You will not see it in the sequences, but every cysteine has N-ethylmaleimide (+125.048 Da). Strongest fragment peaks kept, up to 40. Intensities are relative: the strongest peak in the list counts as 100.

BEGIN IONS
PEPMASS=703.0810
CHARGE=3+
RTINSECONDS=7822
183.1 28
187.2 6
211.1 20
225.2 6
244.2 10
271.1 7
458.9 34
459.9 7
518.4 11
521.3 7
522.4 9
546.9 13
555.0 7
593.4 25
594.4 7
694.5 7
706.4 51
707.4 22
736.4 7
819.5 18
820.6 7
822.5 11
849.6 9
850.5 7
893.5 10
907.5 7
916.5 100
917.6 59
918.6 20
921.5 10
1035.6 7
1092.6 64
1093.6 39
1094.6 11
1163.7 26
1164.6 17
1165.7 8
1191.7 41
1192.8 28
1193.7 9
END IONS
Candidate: [+42.0106]-IDLRPVLGEGVPILASFLR [about even]
Annotated peaks: {"522.4": "y4", "593.4": "y5", "706.4": "y6", "819.5": "y7", "916.5": "y8", "458.9": "y8²⁺", "271.1": "b2", "736.4": "b6", "849.6": "b7", "1035.6": "b9", "518.4": "b9²⁺", "1092.6": "b10", "546.9": "b10²⁺", "1191.7": "b11", "1163.7": "a11", "594.4": "y5 M+1", "707.4": "y6 M+1", "820.6": "y7 M+1", "850.5": "b7 M+1", "917.6": "y8 M+1", "1093.6": "b10 M+1", "1192.8": "b11 M+1"}

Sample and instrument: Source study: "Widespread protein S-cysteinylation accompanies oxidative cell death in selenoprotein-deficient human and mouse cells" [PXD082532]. Species in the dataset: Homo sapiens and Mus musculus. Conditions of this sample: extract: in-gel tryptic digest. The sample was digested using trypsin. Instrument: Orbitrap Fusion Lumos, HCD. The fragment scans are low resolution (about ±0.5 m/z).